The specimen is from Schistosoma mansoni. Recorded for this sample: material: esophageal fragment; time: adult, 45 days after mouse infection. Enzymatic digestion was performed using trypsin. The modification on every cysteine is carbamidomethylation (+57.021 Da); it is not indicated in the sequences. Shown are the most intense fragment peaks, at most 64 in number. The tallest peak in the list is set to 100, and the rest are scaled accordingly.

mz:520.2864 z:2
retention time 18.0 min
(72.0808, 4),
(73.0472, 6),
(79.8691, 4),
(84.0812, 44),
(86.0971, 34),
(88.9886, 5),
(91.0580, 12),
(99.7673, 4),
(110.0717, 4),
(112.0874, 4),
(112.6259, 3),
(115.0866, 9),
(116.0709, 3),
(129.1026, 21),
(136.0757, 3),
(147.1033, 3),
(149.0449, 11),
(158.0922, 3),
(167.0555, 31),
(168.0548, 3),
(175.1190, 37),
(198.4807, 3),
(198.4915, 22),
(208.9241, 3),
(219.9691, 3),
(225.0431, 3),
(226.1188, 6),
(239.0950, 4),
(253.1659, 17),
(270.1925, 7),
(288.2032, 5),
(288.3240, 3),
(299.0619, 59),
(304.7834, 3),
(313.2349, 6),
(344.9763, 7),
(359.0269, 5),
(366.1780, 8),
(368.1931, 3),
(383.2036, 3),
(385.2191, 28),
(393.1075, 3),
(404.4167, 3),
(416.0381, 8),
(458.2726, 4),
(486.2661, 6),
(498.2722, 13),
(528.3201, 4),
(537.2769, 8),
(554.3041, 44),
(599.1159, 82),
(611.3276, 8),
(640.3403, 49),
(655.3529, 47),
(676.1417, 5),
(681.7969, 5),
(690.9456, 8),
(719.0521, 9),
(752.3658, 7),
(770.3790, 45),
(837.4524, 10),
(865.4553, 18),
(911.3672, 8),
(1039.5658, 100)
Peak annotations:
- 175.1190: y1
- 554.3041: y5
- 655.3529: y6
- 770.3790: y7
- 270.1925: b2
- 385.2191: b3
- 486.2661: b4
- 640.3403: b6
- 865.4553: b8
- 158.0922: y1-17
- 383.2036: y3-17
- 537.2769: y5-17
- 752.3658: y7-18
- 253.1659: b2-17
- 368.1931: b3-17
- 458.2726: a4
- 837.4524: a8
- 1039.5658: parent
- 86.0971: imm. L/I
- 112.0874: imm. R-17
Top candidate: LRDTPGPQR (firm, 99%)
PTMs: none; Elemental formula: C43H74N16O14; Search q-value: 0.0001; Residues the ladder does not order: L1-R2, P5-G6, P7-Q8